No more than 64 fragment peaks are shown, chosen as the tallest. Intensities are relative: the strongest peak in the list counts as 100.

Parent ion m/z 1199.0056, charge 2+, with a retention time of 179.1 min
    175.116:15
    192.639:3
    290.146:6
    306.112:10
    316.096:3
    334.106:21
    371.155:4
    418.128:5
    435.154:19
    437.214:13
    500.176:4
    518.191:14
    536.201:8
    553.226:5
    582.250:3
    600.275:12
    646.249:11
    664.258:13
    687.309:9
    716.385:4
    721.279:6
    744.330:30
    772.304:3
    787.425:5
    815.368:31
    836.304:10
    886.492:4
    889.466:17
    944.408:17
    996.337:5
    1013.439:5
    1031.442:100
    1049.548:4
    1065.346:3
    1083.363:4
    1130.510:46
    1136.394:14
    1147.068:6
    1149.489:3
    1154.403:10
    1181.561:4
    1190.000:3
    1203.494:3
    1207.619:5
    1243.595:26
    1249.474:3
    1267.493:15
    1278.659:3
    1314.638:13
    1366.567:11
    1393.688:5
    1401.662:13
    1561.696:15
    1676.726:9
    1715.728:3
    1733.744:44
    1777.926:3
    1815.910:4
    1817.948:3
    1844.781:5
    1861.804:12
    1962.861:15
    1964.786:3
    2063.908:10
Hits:
1. M(+15.99)E(+57.02)TTQGDC(+57.02)SALVSEAGSYFDR, probability 60%
2. (+57.02)-M(+15.99)ETTQGDC(+57.02)SALVSEAGSYFDR, probability 15%
3. something else, probability 25%
The fragments leave the site open.
Measured neutral mass: 2395.997 Da
Annotation (first sequence): y1 175.12, y2 290.15, y3 437.21, y4 600.28, y5 687.31, y6 744.33, y7 815.37, y8 944.41, y9 1031.44, y10 1130.51, y11 1243.60, y12 1314.64, y13 1401.66, y14 1561.70, y15 1676.73, y16 1733.74, y17 1861.80, y18 1962.86, y19 2063.91, b2 334.11, b3 435.15, b4 536.20, b5 664.26, b6 721.28, b7 836.30, b8 996.34, b9 1083.36, b10 1154.40, b11 1267.49, b12 1366.57, y9-H2O 1013.44, y16-H2O 1715.73, y17-NH3 1844.78, b2-H2O 316.10, b3-CH4SO 371.16, b4-H2O 518.19, b5-H2O 646.25, b10-H2O 1136.39, b11-CH4SO 1203.49, b11-H2O 1249.47, a2 306.11, p-H2O++ 1190.00

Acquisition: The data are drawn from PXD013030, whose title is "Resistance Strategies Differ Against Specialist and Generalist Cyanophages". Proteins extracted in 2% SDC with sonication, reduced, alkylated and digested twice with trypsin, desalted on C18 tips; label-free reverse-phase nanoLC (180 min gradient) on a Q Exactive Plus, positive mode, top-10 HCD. Recorded for this sample: organism: Synechococcus; treatment: cyanophage infection. The digest was prepared with trypsin. The fragmentation method was HCD.